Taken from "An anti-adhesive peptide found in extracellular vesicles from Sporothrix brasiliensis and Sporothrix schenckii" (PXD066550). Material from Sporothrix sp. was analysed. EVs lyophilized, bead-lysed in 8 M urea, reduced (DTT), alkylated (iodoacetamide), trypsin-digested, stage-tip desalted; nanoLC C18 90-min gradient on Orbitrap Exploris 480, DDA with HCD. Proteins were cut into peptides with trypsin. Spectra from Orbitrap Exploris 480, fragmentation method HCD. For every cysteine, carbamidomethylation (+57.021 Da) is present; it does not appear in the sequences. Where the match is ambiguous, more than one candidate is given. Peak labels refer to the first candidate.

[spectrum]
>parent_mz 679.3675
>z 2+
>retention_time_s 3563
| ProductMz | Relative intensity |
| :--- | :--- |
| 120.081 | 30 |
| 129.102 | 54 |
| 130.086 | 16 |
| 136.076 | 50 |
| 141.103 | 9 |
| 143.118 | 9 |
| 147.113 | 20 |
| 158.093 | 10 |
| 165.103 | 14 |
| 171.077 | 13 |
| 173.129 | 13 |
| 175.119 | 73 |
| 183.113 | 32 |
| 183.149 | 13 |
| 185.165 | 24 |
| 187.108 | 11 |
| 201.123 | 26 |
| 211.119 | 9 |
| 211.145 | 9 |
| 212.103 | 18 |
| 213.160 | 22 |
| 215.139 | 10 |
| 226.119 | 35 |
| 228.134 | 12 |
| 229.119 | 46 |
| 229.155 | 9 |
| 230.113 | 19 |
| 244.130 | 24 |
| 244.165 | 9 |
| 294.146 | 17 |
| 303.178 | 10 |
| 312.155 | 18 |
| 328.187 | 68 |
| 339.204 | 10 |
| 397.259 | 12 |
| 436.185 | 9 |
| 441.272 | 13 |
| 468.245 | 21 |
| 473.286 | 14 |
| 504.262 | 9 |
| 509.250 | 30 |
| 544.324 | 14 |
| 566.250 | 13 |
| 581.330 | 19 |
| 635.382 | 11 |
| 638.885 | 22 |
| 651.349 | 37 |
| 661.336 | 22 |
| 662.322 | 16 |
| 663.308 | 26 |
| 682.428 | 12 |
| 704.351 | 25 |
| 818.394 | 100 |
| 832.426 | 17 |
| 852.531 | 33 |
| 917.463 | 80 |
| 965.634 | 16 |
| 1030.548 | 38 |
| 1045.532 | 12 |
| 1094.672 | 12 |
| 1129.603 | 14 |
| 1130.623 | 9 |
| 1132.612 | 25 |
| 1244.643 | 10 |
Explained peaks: y1 = 175.119, y2 = 303.178, y4 = 473.286, y5 = 544.324, y6 = 704.351, y7 = 818.394, y8 = 917.463, y9 = 1030.548, y11 = 1244.643, b2 = 229.119, b3 = 328.187, b4 = 441.272, y1-17 = 158.093, a2 = 201.123
Proposed peptide: IDVLVNCAGIQR, 99%
Modified residues: only the fixed ones | Elemental formula: C57H100N18O18S | Monoisotopic mass: 1356.7184 Da | Precursor error: +1.5 ppm | Bond coverage: 10 of 11 | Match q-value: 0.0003 | Precursor neutral mass: 1356.720 Da